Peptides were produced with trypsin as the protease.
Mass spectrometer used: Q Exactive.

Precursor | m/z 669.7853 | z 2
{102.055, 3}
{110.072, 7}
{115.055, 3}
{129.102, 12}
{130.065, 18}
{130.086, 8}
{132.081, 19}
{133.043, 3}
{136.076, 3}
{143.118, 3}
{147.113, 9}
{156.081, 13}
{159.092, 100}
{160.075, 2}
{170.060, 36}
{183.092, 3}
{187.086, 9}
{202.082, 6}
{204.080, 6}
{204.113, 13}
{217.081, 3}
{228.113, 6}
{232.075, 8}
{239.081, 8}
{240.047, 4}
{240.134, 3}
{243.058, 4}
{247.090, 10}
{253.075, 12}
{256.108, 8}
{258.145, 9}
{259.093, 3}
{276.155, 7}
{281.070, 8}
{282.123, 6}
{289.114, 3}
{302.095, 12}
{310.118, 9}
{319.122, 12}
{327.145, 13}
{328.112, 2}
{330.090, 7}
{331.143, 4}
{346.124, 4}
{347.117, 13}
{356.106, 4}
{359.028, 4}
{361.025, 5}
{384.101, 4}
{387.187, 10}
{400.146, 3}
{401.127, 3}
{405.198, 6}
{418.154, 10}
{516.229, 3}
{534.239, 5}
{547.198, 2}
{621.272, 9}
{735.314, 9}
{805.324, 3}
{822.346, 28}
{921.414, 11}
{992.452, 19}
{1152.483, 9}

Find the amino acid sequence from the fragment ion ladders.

Precursor record: m/z 669.7853 | charge 2+ | neutral mass 1337.556 Da.

y ladder, read from the C-terminal end, beginning with water plus a proton (19.018):
y1 147.113: +128.095 = K
y2 276.155: +129.042 = E
y3 405.198: +129.043 = E
y4 534.239: +129.041 = E
y5 621.272: +87.033 = S
y6 735.314: +114.042 = N
y7 822.346: +87.032 = S
y8 921.414: +99.068 = V
y9 992.452: +71.038 = A
y10 1152.483: +160.031 = C(+57.02)
Going from the last y ion to the whole peptide (MH+): 186.08 = W

b series, N-terminal end first, starting from the mass of a proton (1.007):
b2 347.117: +346.110 = a gap consistent with C(+57.02) + W
b3 418.154: +71.037 = A
b(n) 805.324: +387.170 = a stretch of undetermined residues

The peptide matched here is WC(+57.02)AVSNSEEEK; its mass is calculated as 1337.556 Da.

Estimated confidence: 0.99
Labelled peaks:
  102.055 Imm-E
  129.102 y1-H2O+
  130.086 y1-NH3+
  133.043 Imm-C(cam)
  147.113 y1+
  159.092 Imm-W
  202.082 internal SN
  204.080 internal C(+57.02)A-CO
  217.081 internal SE
  232.075 internal C(+57.02)A
  258.145 y2-H2O+
  259.093 internal EE
  276.155 y2+
  289.114 internal SNS
  319.122 a2+
  328.112 internal SEE-H2O
  331.143 internal C(+57.02)AV
  346.124 internal SEE
  347.117 b2+
  387.187 y3-H2O+
  400.146 b3-H2O+
  405.198 y3+
  418.154 b3+
  516.229 y4-H2O+
  534.239 y4+
  621.272 y5+
  735.314 y6+
  805.324 b7+
  822.346 y7+
  921.414 y8+
  992.452 y9+
  1152.483 y10+